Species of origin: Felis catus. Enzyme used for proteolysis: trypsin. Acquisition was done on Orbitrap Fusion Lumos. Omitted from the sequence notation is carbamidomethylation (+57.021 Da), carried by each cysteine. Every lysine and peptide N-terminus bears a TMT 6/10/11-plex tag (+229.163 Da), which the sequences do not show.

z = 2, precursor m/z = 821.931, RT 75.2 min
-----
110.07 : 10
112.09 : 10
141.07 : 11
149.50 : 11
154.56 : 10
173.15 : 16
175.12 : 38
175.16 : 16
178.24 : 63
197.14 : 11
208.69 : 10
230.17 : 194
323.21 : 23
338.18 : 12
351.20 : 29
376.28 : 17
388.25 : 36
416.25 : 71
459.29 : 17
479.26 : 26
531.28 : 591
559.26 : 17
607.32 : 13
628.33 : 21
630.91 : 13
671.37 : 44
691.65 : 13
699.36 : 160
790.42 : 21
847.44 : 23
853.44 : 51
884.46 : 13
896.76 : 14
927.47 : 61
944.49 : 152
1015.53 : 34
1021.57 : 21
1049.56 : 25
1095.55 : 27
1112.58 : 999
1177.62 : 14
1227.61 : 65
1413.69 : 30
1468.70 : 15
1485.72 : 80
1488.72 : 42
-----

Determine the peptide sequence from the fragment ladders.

Precursor: m/z 821.931; charge: 2+; neutral mass: 1641.847 Da.

y ions, from the C-terminus, starting at water plus a proton (19.018):
y1 175.12: +156.10 = R
y2 338.18: +163.06 = Y
y 790.42: +452.24 = residues not identified by this step
y 847.44: +57.02 = G
y 944.49: +97.05 = P
y 1015.53: +71.04 = A
y 1112.58: +97.05 = P
y 1227.61: +115.03 = D
Subtracting the last y ion from MH+: 415.24 = W with the terminal +229.16

b ladder as read from the N-terminus, with a proton (1.007) as the base:
b1 416.25: +415.24 = W with the terminal +229.16
b2 531.28: +115.03 = D
b3 628.33: +97.05 = P
b4 699.36: +71.03 = A
b6 853.44: +154.08 = a mass that would fit G + P
b8 1049.56: +196.12 = a mass that would fit P + V
b9 1177.62: +128.06 = Q
Gap between the last b ion and the whole peptide (MH+, less water): 447.22 = residues not identified by this step

Given the precursor mass, the b ion at 1177.62 and the y ion at 338.18 break bonds that are 128.06 apart: Q

Putting the steps together: WDPAPG(196.12 Da)QQYR. This is not a full sequence.

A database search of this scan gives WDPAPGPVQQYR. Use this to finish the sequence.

PV accounts for the 196.12 gap (calc. 196.121).
Its calculated mass is 1641.847 Da, and the precursor gives 1641.847.

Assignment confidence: very high
Peaks accounted for: y1 (175.12); y2 (338.18); y6 (790.42); y7 (847.44); y8 (944.49); y9 (1015.53); y10 (1112.58); y11 (1227.61); b1 (416.25); b2 (531.28); b3 (628.33); b4 (699.36); b6 (853.44); b8 (1049.56); b9 (1177.62); y8-17 (927.47); y10-17 (1095.55); a1 (388.25); a4 (671.37); internal PGPV (351.20); internal PGPVQ (479.26); internal PGPVQQ (607.32); R-17 immonium (112.09); whole tag (230.17)